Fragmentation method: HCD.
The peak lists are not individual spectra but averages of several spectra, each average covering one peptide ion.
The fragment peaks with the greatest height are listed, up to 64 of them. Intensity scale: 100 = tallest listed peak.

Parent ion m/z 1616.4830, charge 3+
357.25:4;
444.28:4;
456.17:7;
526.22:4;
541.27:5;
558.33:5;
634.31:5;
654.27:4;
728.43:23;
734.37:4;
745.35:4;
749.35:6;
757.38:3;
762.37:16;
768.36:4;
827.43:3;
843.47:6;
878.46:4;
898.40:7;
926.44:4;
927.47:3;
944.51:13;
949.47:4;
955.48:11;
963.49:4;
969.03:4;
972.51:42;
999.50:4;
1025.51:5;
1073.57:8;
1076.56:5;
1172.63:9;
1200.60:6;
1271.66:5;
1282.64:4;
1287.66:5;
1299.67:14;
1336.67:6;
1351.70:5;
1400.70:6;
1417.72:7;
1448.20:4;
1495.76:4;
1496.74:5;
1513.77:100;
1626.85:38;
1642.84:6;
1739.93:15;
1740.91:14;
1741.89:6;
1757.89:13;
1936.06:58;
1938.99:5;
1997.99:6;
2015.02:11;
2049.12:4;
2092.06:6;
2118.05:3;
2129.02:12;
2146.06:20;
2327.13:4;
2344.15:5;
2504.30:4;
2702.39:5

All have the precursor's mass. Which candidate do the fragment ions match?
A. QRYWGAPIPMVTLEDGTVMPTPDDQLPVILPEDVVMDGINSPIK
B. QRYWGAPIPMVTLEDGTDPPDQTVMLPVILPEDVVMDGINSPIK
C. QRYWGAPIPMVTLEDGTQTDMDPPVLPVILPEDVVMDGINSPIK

A - QRYWGAPIPMVTLEDGTVMPTPDDQLPVILPEDVVMDGINSPIK. Series b and y, matched ions: 26 for A, 22 for B and 22 for C.

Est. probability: 99%
Ion assignments: 357.25 [y3] | 444.28 [y4] | 456.17 [PDDQ internal] | 526.22 [PTPDD internal] | 558.33 [y5] | 634.31 [b4] | 654.27 [PTPDDQ internal] | 728.43 [y7] | 734.37 [a6] | 745.35 [b6-NH3] | 762.37 [b6] | 843.47 [y8] | 944.51 [a8] | 949.47 [b17-H2O++] | 955.48 [b8-NH3] | 972.51 [b8] | 999.50 [b18-NH3++] | 1073.57 [y10] | 1172.63 [y11] | 1200.60 [b10] | 1271.66 [a11] | 1282.64 [b11-NH3] | 1287.66 [y12] | 1299.67 [b11] | 1351.70 [y25++] | 1400.70 [b12] | 1448.20 [b26-NH3++] | 1626.85 [y15] | 1642.84 [b14] | 1739.93 [y16] | 1740.91 [y16 13C] | 1741.89 [y16 13C2] | 1757.89 [b15] | 1936.06 [y18] | 1997.99 [b18-NH3] | 2015.02 [b18] | 2049.12 [y19] | 2118.05 [a19] | 2129.02 [b19-NH3] | 2146.06 [b19] | 2327.13 [b21-NH3] | 2344.15 [b21] | 2504.30 [y23] | 2702.39 [y25]